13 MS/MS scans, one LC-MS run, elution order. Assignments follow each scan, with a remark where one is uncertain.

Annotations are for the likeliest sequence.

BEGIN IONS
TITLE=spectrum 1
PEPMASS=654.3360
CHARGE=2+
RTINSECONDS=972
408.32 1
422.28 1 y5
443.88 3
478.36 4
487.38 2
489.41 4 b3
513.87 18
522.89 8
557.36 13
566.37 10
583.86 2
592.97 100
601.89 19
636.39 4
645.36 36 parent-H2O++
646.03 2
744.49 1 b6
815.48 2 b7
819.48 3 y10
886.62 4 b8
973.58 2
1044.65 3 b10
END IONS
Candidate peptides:
* [TMT6plex]-STAPSAAASASAS (99%)

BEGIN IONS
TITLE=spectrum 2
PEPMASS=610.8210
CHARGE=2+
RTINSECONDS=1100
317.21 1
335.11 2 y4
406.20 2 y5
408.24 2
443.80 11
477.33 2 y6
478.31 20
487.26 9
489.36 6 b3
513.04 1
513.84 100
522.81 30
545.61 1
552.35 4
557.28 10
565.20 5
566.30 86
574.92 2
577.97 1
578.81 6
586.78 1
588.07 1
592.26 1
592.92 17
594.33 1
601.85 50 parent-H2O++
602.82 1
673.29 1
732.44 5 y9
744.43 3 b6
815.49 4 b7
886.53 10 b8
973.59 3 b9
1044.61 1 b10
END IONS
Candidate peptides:
* [TMT6plex]-STAPSAAASASA (99%)

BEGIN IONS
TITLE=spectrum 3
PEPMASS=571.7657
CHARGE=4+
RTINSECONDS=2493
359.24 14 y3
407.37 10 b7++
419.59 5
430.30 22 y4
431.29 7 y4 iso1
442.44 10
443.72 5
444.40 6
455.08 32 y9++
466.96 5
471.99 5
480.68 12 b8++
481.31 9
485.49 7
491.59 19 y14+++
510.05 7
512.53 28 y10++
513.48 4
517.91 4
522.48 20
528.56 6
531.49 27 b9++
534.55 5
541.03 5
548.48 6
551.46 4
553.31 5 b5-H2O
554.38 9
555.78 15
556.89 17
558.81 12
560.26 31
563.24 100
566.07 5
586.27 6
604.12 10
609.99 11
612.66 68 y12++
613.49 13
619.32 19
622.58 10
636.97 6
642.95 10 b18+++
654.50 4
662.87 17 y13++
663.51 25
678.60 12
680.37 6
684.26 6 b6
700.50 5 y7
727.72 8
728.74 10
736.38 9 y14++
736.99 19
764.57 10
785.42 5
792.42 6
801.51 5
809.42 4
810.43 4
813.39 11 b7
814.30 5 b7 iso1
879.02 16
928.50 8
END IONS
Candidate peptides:
* C[Carbamidomethyl]HDGTIEFTSIDAHNGVAPSR (99%)

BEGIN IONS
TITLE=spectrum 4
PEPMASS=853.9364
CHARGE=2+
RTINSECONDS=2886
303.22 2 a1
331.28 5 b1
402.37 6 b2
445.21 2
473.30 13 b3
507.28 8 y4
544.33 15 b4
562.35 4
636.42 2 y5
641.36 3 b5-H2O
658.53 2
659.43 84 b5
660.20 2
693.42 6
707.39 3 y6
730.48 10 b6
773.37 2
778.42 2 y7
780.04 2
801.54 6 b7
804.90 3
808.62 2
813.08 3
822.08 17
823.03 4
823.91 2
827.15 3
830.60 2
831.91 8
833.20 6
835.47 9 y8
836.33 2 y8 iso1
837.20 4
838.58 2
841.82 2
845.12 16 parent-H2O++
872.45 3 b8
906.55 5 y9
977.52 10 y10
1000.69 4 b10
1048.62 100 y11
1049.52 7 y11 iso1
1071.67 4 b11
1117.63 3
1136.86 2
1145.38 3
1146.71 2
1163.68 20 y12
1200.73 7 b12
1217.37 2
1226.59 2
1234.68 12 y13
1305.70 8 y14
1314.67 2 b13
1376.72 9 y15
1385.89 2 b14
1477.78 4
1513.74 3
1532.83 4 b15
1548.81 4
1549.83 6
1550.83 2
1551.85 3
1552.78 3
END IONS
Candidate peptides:
* [TMT6plex]-TAAAN[Deamidated]AAAGAAENAFR (98%)

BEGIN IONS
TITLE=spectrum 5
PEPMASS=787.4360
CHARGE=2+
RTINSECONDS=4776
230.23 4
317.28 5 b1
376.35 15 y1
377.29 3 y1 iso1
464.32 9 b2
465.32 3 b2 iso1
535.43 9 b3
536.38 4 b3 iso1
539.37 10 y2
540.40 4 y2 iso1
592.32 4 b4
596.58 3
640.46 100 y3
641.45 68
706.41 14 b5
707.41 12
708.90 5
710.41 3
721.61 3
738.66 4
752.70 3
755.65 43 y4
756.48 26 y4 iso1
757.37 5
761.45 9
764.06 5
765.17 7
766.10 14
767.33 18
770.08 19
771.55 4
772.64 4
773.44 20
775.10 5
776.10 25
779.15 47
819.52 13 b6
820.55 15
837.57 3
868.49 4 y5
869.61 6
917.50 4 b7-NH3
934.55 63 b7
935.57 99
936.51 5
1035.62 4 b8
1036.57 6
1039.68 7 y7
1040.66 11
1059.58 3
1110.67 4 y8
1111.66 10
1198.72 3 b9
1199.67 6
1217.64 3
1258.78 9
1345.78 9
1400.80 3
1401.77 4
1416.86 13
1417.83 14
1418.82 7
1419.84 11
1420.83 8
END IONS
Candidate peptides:
* [TMT6plex]-SFAGNLN[Deamidated]TYK[TMT6plex] (99%)

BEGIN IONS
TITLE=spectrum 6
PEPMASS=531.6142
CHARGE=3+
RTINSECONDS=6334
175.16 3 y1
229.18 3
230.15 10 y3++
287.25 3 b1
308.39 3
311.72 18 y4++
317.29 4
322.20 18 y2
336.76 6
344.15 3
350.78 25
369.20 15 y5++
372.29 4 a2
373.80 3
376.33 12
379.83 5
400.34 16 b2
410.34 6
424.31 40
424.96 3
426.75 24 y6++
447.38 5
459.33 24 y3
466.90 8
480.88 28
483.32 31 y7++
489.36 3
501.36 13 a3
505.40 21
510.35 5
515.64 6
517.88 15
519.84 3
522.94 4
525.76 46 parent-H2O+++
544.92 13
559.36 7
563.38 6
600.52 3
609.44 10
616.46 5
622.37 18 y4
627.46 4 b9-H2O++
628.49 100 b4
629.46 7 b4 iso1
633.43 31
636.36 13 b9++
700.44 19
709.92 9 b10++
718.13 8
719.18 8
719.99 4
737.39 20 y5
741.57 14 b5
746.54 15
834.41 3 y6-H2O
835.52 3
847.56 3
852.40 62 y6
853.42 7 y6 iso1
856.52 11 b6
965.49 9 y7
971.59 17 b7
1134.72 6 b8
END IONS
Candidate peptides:
* [TMT6plex]-GLEVIN[Deamidated]DYHFR (99%)

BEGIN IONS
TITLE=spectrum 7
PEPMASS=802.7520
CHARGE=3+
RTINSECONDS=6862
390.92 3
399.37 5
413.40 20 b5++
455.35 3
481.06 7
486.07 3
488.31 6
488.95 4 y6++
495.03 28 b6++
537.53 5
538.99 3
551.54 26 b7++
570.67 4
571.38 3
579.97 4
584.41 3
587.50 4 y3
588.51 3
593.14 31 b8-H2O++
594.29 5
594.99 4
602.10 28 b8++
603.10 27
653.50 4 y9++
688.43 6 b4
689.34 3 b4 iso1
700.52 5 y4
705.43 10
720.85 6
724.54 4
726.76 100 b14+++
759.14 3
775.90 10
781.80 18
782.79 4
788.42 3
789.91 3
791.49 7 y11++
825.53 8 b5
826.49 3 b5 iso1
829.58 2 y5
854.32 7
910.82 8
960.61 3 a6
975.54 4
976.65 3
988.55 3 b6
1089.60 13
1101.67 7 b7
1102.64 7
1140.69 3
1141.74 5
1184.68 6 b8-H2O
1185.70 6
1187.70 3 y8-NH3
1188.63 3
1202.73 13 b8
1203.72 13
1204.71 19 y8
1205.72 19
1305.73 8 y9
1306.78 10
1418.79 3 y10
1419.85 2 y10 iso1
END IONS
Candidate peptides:
* [TMT6plex]-IC[Carbamidomethyl]ANHYITPMM[Oxidation]ELK[TMT6plex]PN (60%)
* [TMT6plex]-IC[Carbamidomethyl]ANHYITPM[Oxidation]MELK[TMT6plex]PN (40%)
Positional isomers that this scan does not fully resolve.

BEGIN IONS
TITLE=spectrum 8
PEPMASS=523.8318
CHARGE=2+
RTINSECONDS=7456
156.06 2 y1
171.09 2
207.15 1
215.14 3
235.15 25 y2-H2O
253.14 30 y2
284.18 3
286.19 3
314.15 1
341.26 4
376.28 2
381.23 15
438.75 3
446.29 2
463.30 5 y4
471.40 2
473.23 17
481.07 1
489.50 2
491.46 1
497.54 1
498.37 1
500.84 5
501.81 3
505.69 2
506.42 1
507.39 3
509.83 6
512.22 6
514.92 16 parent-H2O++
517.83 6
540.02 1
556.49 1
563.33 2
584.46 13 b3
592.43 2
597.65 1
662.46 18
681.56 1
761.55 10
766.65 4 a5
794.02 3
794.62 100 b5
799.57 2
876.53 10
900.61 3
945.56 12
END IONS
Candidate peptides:
* [TMT6plex]-LQIPIPH (95%)

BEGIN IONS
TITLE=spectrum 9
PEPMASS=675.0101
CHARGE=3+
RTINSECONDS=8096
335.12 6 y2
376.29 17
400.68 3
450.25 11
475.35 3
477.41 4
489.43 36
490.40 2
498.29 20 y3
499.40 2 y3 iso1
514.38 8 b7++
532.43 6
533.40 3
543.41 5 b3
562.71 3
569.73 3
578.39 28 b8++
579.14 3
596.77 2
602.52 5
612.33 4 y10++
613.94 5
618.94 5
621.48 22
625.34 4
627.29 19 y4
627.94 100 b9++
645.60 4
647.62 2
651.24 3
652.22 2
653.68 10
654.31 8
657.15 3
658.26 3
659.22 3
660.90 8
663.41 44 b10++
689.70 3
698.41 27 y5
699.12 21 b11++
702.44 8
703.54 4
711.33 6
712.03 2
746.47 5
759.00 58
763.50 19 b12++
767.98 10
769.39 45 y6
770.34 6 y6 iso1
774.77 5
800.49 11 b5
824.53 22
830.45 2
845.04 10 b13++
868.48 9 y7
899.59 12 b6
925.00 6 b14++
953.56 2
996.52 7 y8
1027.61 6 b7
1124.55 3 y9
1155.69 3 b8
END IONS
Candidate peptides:
* [TMT6plex]-ELAQQ[Deamidated]VQQVAAEYC[Carbamidomethyl]R (50%)
* [TMT6plex]-ELAQ[Deamidated]QVQQVAAEYC[Carbamidomethyl]R (45%)
Positional isomers that this scan does not fully resolve.

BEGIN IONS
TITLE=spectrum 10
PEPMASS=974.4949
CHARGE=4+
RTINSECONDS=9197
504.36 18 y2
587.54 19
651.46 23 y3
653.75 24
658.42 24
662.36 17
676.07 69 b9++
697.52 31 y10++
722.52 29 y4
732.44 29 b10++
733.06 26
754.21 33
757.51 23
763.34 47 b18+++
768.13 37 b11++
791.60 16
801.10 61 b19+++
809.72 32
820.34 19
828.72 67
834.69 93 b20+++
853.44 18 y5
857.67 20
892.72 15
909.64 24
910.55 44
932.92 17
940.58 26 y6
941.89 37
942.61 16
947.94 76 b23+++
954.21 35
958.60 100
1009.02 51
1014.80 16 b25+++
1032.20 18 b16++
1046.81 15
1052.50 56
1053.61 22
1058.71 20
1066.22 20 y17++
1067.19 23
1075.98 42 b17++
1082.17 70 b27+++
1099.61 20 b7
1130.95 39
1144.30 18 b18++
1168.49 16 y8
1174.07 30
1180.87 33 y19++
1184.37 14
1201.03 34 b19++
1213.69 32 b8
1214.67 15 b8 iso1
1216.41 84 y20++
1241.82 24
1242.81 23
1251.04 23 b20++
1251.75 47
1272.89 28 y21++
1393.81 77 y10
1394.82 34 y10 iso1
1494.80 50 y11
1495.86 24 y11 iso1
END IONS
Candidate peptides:
* [TMT6plex]-QQIEELENHLATQANNSHITPQDLSMAM[Oxidation]QK[TMT6plex] with an M+1 precursor (90%)

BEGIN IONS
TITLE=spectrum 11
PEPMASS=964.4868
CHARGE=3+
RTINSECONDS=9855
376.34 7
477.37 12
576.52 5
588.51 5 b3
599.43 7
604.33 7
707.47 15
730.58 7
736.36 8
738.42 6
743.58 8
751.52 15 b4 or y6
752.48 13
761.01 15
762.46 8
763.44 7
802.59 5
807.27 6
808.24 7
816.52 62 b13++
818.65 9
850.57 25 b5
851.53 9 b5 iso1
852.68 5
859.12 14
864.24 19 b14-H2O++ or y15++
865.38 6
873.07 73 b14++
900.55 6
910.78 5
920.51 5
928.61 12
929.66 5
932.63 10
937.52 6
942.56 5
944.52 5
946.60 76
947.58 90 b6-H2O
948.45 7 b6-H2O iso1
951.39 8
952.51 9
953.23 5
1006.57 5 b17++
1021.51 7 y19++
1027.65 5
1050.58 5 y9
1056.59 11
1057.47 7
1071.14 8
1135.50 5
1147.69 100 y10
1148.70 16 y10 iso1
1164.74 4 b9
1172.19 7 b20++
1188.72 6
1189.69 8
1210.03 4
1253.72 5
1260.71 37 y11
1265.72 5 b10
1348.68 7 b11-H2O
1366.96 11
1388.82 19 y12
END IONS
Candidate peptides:
* [TMT6plex]-VMQYVN[Deamidated]GAATTHQLPVAEAMLTC[Carbamidomethyl]R (85%)

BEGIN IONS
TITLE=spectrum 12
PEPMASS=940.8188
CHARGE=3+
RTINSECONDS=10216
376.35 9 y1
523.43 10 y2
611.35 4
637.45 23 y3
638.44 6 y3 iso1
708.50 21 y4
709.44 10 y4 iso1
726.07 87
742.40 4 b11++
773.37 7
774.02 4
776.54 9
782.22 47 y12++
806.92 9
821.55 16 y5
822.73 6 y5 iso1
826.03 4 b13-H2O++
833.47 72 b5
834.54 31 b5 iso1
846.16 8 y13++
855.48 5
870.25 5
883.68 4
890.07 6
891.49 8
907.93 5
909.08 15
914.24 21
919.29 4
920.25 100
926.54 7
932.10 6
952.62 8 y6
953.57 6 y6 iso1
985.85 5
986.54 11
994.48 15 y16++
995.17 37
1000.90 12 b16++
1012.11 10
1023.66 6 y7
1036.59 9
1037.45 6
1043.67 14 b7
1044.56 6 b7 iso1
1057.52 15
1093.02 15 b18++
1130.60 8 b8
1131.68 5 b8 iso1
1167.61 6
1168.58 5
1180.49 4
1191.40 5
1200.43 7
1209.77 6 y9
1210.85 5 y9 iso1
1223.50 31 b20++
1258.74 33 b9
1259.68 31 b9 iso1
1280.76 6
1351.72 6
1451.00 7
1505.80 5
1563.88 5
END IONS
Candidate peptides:
* [TMT6plex]-EC[Carbamidomethyl]SNIPLSQPQQGEAMLANFK[TMT6plex] (99%)

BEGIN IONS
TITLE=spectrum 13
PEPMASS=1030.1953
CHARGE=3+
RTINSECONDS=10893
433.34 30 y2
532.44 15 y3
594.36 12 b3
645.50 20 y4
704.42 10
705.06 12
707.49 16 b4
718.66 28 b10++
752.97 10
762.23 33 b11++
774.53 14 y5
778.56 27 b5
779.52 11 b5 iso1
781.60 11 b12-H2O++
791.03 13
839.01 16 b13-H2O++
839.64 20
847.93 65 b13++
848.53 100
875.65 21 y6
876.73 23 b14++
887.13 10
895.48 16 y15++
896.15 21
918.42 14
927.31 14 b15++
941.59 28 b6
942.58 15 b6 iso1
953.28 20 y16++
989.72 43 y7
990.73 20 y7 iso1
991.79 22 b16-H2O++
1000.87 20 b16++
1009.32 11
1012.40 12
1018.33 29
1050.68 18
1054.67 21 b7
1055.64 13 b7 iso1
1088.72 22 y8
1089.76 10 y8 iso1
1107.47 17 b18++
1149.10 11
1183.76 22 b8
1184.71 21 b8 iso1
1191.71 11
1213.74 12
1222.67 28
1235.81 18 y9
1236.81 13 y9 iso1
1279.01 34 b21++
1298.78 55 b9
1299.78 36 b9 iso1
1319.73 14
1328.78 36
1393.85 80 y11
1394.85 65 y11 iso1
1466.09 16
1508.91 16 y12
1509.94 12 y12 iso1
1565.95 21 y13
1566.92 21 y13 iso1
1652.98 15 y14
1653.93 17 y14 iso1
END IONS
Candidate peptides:
* [TMT6plex]-NSYIAYIEDHSGN[Deamidated]GTFVNTELVGK[TMT6plex] with an M+1 precursor (90%)

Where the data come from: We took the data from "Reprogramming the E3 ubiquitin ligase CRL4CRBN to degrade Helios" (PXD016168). The sample derives from Homo sapiens. Recorded for this sample: run type: fraction series; strain: Jurkat; material: cells; health: T-cell acute lymphoblastic leukemia cell line; time: 4 hours; tmt channels: vehicle (DMSO) x3, ALV1 1 µM, ALV2 1 µM; fraction: 12. Proteolysis: trypsin. Precursors were fragmented using CID; instrument: Orbitrap Fusion Lumos. MS2 resolution: low (0.5 m/z tolerance).